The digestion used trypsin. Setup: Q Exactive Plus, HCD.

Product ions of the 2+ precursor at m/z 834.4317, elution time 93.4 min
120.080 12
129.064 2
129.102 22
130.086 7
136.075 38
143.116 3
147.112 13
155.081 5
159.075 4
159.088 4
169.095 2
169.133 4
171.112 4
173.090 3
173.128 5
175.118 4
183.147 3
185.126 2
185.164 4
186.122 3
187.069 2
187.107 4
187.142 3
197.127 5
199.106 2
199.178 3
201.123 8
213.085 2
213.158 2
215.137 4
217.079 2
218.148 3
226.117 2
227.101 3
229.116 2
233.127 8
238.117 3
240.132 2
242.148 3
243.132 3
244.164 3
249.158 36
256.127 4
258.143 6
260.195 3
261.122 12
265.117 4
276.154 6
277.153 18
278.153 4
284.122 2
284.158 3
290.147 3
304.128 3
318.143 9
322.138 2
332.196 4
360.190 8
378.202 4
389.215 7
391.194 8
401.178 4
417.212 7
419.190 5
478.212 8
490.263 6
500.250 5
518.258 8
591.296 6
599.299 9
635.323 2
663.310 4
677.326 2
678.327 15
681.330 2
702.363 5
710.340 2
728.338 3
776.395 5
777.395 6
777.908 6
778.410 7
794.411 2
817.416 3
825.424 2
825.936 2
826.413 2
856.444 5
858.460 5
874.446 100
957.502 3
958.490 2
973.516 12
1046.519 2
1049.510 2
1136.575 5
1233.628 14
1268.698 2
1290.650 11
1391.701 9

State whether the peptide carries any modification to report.
No, none.

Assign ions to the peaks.
| m/z | ion |
|---|---|
| 129.102 | y(1)-18 |
| 130.086 | y(1)-17 |
| 136.075 | imm(Y) |
| 147.112 | y(1) |
| 155.081 | int. GP |
| 159.075 | int. TG |
| 169.095 | int. VS-18 |
| 169.133 | int. VP-28 |
| 173.128 | int. SL-28 |
| 187.107 | int. VS |
| 197.127 | int. VP |
| 201.123 | int. SL |
| 233.127 | int. PY-28 |
| 238.117 | int. TGP-18 |
| 249.158 | a(2) |
| 256.127 | int. TGP |
| 258.143 | y(2)-18 |
| 261.122 | int. PY |
| 265.117 | int. YT |
| 276.154 | y(2) |
| 277.153 | b(2) |
| 284.158 | int. PVS |
| 304.128 | int. YTG-18 |
| 318.143 | int. GPY |
| 322.138 | int. YTG |
| 360.190 | b(3)-18 |
| 378.202 | b(3) |
| 417.212 | b(4)-18 |
| 419.190 | int. YTGP |
| 478.212 | y(4) |
| 591.296 | y(5) |
| 599.299 | int. PVSLSD |
| 677.326 | b(6)-18 |
| 678.327 | y(6) |
| 776.395 | b(7)-18 |
| 777.395 | y(7) |
| 794.411 | b(7) |
| 825.424 | precursor-18^2 |
| 856.444 | y(8)-18 |
| 874.446 | y(8) |
| 973.516 | y(9) |
| 1136.575 | y(10) |
| 1233.628 | y(11) |
| 1290.650 | y(12) |
| 1391.701 | y(13) |

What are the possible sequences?
  IYTGPYVPVSLSDEK: 0.99

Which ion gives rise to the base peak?
m/z 874.446, ion y(8), the last 8 residues (PVSLSDEK), charge 1+.